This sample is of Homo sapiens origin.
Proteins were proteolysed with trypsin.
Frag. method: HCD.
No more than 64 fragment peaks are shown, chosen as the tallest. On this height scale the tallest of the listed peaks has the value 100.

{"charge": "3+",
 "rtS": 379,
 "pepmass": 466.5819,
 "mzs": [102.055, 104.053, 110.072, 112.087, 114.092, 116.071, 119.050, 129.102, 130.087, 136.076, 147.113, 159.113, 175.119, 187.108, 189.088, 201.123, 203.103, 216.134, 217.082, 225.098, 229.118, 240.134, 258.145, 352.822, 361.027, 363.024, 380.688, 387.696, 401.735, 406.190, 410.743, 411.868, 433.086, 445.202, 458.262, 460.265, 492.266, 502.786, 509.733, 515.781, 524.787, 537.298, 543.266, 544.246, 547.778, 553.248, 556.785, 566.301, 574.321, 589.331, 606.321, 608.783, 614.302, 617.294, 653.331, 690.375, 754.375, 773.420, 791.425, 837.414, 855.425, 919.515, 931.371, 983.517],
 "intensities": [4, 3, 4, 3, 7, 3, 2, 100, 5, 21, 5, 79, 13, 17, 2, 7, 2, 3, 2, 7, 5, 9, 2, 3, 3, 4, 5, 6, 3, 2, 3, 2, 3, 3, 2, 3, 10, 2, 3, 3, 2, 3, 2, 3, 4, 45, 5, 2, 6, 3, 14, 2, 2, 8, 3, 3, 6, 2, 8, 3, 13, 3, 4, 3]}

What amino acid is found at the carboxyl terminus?
Lysine, written K.

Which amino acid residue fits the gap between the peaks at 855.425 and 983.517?
The separation is 128.092, consistent with lysine (K) at residue mass 128.095.

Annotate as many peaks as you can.
- y1, 147.11
- y5, 566.30
- y6, 653.33
- y7, 754.38
- y8, 855.43
- y9, 983.52
- y9++, 492.27
- y10++, 556.79
- y11++, 606.32
- b2, 187.11
- y1-H2O, 129.10
- y1-NH3, 130.09
- y6-CH4SO, 589.33
- y7-CH4SO, 690.38
- y8-CH4SO, 791.43
- y8-H2O, 837.41
- y9-CH4SO++, 460.27
- y10-CH4SO++, 524.79
- y10-H2O++, 547.78
- y11-CH4SO++, 574.32
- a2, 159.11
- int VEKT, 458.26
- immonium E, 102.06
- immonium M, 104.05

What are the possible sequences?
SVVEKTTSGM[+15.9949]SKK
Estimated confidence: 99%
Other candidates: -

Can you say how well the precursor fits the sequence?
From the calculated m/z, 466.5817, an error of +0.5 ppm follows.

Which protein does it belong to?
Calcium-binding tyrosine phosphorylation-regulated protein (CABYR, O75952), residues 346 to 358.

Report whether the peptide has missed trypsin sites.
2; cleavage was missed after K5 and K12.